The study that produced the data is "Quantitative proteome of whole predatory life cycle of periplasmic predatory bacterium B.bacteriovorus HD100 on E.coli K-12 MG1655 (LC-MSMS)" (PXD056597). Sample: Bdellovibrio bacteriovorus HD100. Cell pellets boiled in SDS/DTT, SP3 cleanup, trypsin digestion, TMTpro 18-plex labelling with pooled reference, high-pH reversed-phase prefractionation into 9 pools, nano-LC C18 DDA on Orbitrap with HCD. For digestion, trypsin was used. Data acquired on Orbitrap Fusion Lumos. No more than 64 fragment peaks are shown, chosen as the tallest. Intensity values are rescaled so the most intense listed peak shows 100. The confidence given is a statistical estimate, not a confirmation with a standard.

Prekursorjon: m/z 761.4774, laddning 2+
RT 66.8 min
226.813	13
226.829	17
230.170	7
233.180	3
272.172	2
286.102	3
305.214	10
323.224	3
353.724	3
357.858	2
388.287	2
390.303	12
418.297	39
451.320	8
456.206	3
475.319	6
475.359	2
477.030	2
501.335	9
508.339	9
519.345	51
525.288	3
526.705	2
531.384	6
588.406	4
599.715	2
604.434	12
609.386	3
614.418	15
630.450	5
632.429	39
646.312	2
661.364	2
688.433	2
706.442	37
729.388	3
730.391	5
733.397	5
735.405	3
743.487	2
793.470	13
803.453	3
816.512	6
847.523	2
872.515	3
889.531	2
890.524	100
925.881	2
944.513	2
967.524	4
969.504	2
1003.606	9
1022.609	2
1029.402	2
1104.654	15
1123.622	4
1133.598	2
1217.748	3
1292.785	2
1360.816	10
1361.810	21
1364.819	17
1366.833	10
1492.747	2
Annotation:
451.320,y1 +K[+304.2071]
508.339,y2 +G
609.386,y3 +T
706.442,y4 +P
353.724,y4(2+)
793.470,y5 +S
890.524,y6 +P
1003.606,y7 +I
1104.654,y8 +T
418.297,b1 +[+304.2071]-I
519.345,b2 +T
632.429,b3 +I
816.512,b5 +PS
688.433,y4-H2O
872.515,y6-H2O
501.335,b2-H2O
614.418,b3-H2O
390.303,a1
604.434,a3
305.214,cleaved tag
Peptide: [+304.2071]-ITIPSPTGK[+304.2071]
Est. probability: 0.99
Elemental formula: C57[13C]14H122N12[15N]4O19; Calculated monoisotopic mass: 1520.9423 Da; Matched intensity: 66%; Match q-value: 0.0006; Protein: Isoleucine--tRNA ligase (ileS, Q6MKX0); Position in protein: 509-517